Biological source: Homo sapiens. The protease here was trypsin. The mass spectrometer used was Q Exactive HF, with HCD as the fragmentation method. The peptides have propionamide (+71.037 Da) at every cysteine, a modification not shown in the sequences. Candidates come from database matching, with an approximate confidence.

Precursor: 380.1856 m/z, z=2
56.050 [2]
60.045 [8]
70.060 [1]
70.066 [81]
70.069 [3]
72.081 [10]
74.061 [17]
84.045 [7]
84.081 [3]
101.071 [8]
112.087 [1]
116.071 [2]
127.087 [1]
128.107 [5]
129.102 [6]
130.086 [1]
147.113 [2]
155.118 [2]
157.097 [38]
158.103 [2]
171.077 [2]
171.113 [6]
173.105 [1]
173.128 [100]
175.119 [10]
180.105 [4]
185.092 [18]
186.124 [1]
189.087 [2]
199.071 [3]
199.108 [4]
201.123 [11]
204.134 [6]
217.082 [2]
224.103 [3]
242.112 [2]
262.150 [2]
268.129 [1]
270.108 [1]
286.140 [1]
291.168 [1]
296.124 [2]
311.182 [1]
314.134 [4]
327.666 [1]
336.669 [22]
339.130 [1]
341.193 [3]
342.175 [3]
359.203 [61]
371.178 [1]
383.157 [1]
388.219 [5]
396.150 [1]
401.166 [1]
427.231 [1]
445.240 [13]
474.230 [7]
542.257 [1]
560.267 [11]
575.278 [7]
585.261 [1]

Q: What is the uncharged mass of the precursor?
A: Result 758.357 Da; calc: (m/z − 1.00728) × 2.

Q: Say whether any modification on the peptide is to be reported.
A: No, there is none to report.

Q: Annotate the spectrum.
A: 70.066 imm. P | 359.203 y(3)+ | 157.097 a(2)+ | 336.669 y(6)++ | 185.092 b(2)+ | 74.061 imm. T | 175.119 y(1)+ | 60.045 a(1)+ | 575.278 y(5)+ | 474.230 y(4)+ | 171.113 int(PT-CO) | 199.108 int(PT) | 314.134 int(PTD) | 342.175 y(3)-NH3+ | 199.071 int(TD-H2O) | 341.193 y(3)-H2O+ | 217.082 int(TD) | 158.103 a(2)+ isotope | 189.087 int(TD-CO) | 296.124 int(PTD-H2O) | 262.150 y(2)+ | 371.178 prec-H2O++ | 383.157 b(4)-H2O+ | 286.140 b(3)+ | 268.129 b(3)-H2O+ | 401.166 b(4)+ | 327.666 y(6)-H2O++ | 112.087 imm. R-NH3

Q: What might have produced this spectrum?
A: SPTDPSR
Match confidence: almost certain, 99%
Probably mixed in: TVDGPSGK (2+, m/z 380.70): 147.113 y(1)+ | 201.123 b(2)+ | 204.134 y(2)+ | 291.168 y(3)+ | 388.219 y(4)+ | 445.240 y(5)+ | 560.267 y(6)+